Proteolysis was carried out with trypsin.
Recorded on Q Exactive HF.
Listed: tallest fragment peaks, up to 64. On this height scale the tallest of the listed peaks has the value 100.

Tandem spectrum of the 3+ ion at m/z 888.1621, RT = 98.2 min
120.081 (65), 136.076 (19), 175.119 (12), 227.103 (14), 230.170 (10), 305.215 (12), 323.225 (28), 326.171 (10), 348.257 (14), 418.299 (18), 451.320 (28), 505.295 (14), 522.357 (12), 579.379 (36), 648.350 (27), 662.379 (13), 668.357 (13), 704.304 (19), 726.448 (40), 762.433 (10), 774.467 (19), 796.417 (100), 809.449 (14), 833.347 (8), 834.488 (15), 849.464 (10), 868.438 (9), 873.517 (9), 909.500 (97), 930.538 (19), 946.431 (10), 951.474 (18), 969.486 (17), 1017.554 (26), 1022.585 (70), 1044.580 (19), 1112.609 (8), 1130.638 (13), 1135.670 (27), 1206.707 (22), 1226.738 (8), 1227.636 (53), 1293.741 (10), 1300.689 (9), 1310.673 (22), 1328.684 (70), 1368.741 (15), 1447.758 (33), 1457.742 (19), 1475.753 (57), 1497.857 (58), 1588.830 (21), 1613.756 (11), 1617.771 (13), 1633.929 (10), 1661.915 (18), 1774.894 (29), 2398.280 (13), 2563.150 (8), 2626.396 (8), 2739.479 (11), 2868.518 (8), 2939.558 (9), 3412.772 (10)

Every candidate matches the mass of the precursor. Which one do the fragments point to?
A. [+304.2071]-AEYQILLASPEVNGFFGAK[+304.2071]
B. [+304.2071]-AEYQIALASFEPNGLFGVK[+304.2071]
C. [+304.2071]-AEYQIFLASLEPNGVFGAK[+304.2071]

A, that is, [+304.2071]-AEYQILLASPEVNGFFGAK[+304.2071].

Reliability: 99%
Ions assigned: b4 (796.417), b5 (909.500), b6 (1022.585), Imm-F (120.081), y4 (726.448), y3 (579.379), y1 (451.320), b7 (1135.670), b8 (1206.707), y7 (1044.580), y6 (930.538), Imm-Y (136.076), internal PE (227.103), b2 (505.295), a1 (348.257), b3 (668.357), y2 (522.357), cleaved tag (305.215), internal PEV (326.171), b9 (1293.741), y5 (873.517)